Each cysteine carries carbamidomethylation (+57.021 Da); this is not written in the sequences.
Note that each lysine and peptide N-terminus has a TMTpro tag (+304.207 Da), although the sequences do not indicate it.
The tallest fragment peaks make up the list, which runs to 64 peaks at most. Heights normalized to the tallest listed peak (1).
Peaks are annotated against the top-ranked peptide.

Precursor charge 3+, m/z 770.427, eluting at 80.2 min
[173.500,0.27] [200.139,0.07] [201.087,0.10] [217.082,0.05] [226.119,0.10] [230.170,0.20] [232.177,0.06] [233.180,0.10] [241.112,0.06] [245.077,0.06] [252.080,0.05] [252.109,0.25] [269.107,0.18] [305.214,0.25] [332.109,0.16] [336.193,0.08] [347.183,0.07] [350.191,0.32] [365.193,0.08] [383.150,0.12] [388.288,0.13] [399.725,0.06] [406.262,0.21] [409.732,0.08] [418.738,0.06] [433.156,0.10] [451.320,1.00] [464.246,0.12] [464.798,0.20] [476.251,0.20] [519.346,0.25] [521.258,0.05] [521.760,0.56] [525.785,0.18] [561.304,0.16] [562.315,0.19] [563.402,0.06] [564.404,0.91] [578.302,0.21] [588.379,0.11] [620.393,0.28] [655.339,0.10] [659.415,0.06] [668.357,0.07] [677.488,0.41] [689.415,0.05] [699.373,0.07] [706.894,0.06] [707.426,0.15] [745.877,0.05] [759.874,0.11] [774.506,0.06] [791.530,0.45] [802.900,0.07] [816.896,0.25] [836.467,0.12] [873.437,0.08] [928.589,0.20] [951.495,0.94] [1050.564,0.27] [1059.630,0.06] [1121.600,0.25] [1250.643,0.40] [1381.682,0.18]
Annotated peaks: y1 at 451.320 | y2 at 564.404 | y3 at 677.488 | y4 at 791.530 | y5 at 928.589 | y5(2+) at 464.798 | y6 at 1059.630 | b1 at 406.262 | b2 at 519.346 | b3 at 620.393 | b4 at 707.426 | b5 at 836.467 | b6 at 951.495 | b7 at 1050.564 | b8 at 1121.600 | b9 at 1250.643 | b10 at 1381.682 | b11(2+) at 759.874 | b12(2+) at 816.896 | b13(2+) at 873.437 | y4-NH3 at 774.506 | b4-H2O at 689.415 | internal-AE at 201.087 | internal-SE at 217.082 | internal-MH-CO at 241.112 | internal-ED at 245.077 | internal-HN at 252.109 | internal-MH at 269.107 | internal-SED at 332.109 | internal-HNI at 365.193 | internal-MHN at 383.150 | internal-TSED at 433.156 | intact tag at 305.214
Putative IDs:
#1 TITSEDVAEMHNILK 99%
Calculated monoisotopic mass: 2308.2594 Da
Matched intensity: 67%
Bond coverage: 14 of 14
Residues the ladder does not order: none

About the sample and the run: The sample is from Rattus norvegicus. Recorded for this sample: material: whole brain. Digest: trypsin. Fragmentation: HCD; instrument: Orbitrap Fusion.